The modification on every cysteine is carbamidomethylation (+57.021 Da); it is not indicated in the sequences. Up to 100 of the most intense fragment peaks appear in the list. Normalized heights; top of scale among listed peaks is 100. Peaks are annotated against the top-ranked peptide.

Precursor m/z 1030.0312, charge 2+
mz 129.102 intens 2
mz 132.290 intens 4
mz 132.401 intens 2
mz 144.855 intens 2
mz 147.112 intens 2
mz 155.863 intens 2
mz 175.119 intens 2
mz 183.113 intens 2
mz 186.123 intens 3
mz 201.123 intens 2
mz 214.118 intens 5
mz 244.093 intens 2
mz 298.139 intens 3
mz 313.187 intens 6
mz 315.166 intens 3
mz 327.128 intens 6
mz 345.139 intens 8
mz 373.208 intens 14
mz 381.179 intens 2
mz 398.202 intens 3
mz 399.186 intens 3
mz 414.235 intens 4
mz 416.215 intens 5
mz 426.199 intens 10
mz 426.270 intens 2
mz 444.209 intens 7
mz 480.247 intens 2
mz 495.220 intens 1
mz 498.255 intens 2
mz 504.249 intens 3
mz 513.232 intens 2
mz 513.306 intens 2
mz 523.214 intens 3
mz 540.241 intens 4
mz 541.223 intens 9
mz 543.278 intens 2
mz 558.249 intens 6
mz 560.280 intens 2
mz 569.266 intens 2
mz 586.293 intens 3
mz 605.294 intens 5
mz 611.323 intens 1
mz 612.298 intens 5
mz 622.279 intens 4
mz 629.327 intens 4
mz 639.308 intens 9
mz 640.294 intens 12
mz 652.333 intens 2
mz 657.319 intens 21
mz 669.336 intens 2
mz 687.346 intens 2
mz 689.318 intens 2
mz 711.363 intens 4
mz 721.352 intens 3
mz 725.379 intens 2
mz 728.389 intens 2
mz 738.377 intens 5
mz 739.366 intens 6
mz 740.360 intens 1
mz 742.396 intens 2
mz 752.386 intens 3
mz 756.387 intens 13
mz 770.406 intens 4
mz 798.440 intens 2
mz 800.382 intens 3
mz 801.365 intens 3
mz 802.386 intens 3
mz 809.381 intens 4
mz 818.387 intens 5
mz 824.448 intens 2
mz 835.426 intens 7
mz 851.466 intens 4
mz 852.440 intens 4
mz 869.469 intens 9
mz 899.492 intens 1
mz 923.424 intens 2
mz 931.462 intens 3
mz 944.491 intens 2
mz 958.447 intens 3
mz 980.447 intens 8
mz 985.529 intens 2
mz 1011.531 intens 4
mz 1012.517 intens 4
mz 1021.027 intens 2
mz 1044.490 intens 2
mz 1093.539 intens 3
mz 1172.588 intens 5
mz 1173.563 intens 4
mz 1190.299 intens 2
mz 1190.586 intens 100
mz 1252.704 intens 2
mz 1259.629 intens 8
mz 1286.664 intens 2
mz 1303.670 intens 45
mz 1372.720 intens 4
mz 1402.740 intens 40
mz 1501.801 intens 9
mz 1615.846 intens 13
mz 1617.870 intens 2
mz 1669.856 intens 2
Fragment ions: 147.112 y1; 373.208 y3; 504.249 y4; 605.294 y5; 809.381 y7; 923.424 y8; 980.447 y9; 1093.539 y10; 1190.586 y11; 1303.670 y12; 652.333 y12++; 1402.740 y13; 1501.801 y14; 1615.846 y15; 244.093 b3; 345.139 b4; 444.209 b5; 558.249 b6; 657.319 b7; 756.387 b8; 869.469 b9; 129.102 y1-H2O; 1172.588 y11-H2O; 1173.563 y11-NH3; 742.396 y14-H2O++; 899.492 y17-H2O++; 327.128 b4-H2O; 426.199 b5-H2O; 540.241 b6-H2O; 541.223 b6-NH3; 639.308 b7-H2O; 640.294 b7-NH3; 738.377 b8-H2O; 739.366 b8-NH3; 851.466 b9-H2O; 852.440 b9-NH3; 416.215 a5; 629.327 a7; 728.389 a8; 1021.027 prec-H2O++; 183.113 int(TV-H2O); 186.123 int(VN-CO); 201.123 int(TV); 214.118 int(VN); 313.187 int(VNV); 315.166 int(TVN); 414.235 int(TVNV); 426.270 int(NVVL); 586.293 int(PLGNGF)
Best hit: AGDTVNVVLPLGNGFTMPEK
ID confidence: high
Calculated monoisotopic mass: 2058.0456 Da; Error: +1.1 ppm; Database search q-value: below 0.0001; Order not fixed by the main ion series: A1-D3, G14-F15, P18-E19
Likely interfering peptide: LYDPAEISDLNNSINNLR (2+), giving 175.119 y1; 944.491 y8; 1259.629 y11; 1372.720 y12; 1669.856 y15

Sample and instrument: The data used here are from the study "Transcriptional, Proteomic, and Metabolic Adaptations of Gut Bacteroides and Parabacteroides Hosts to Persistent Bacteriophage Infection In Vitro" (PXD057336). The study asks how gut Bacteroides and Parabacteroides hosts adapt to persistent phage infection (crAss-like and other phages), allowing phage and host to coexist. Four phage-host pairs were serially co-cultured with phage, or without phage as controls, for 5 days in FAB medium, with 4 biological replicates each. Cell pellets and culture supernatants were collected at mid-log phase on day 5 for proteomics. Proteins were digested with trypsin. Run on Orbitrap Exploris 480, fragmented with HCD.